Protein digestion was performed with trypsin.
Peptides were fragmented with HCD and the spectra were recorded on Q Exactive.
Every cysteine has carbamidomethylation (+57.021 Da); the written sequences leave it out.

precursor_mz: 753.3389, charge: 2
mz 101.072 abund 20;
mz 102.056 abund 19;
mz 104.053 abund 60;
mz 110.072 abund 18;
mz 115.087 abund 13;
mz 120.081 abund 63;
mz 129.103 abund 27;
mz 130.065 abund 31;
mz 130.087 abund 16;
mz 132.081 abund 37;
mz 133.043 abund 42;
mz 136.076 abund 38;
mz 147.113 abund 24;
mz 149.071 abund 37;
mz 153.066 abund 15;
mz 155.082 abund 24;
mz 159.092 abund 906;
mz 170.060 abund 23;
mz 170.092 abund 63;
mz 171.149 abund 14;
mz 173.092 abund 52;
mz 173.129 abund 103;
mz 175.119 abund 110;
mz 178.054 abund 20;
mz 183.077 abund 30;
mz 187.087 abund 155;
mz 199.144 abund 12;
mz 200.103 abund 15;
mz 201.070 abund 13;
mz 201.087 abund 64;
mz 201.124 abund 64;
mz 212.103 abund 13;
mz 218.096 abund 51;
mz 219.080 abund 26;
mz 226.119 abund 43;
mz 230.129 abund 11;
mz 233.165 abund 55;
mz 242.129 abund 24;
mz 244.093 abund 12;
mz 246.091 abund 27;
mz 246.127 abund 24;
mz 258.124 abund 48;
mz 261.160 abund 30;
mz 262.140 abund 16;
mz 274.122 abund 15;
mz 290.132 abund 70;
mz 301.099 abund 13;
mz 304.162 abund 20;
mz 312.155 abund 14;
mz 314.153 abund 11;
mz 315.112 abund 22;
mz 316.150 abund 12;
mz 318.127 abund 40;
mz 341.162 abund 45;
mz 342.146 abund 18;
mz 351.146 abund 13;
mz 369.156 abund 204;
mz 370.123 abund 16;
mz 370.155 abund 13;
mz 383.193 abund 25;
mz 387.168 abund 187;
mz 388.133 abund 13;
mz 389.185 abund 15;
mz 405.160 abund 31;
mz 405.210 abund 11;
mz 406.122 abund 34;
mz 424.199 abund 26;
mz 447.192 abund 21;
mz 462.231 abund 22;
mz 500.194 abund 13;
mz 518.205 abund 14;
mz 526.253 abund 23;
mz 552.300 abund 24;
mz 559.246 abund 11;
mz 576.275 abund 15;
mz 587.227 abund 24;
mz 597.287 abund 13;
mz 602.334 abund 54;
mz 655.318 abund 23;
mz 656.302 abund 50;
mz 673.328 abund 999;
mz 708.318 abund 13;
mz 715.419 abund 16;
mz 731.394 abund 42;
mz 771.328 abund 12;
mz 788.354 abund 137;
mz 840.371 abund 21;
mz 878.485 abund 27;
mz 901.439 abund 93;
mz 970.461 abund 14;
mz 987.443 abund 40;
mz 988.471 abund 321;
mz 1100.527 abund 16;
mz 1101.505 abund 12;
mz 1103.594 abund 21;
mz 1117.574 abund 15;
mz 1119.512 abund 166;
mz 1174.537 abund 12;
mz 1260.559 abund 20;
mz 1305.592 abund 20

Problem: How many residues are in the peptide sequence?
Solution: 13 residues.

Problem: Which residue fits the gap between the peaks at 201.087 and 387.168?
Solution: Peak-to-peak difference 186.081; matches tryptophan (W), residue mass 186.079.

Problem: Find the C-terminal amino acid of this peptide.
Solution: Arginine (R)

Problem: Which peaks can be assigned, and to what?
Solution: 175.12 [y1] | 304.16 [y2] | 405.21 [y3] | 462.23 [y4] | 576.28 [y5] | 673.33 [y6] | 788.35 [y7] | 901.44 [y8] | 988.47 [y9] | 1119.51 [y10] | 1305.59 [y11] | 201.09 [b2] | 387.17 [b3] | 518.21 [b4] | 559.25 [y5-17] | 655.32 [y6-18] | 656.30 [y6-17] | 771.33 [y7-17] | 970.46 [y9-18] | 1101.51 [y10-18] | 183.08 [b2-18] | 369.16 [b3-18] | 500.19 [b4-18] | 587.23 [b5-18] | 102.06 [a1] | 173.09 [a2] | 173.13 [internal-SL-28] | 201.07 [internal-MS-18] | 201.12 [internal-SL] | 212.10 [internal-PN] | 219.08 [internal-MS] | 230.13 [internal-AW-28] | 258.12 [internal-AW] | 290.13 [internal-WM-28] | 316.15 [internal-SLD] | 318.13 [internal-WM] | 405.16 [internal-WMS] | 447.19 [internal-MSLD] | 104.05 [immonium M] | 159.09 [immonium W]

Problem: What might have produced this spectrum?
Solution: EAWMSLDPNGTER
Estimated confidence: 0.99
Next best: none in contention

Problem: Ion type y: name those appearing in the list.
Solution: y1, y2, y3, y4, y5, y6, y7, y8, y9, y10 and y11.

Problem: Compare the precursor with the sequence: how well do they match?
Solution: Theoretical m/z = 753.3381, thus error = +1.1 ppm.

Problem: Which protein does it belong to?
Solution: EF-hand domain-containing protein (BOX15_Mlig009131g1, A0A267GBJ9), residues 14 to 26; it is shared, with other genes numbering 1.

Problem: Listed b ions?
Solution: b2, b3 and b4.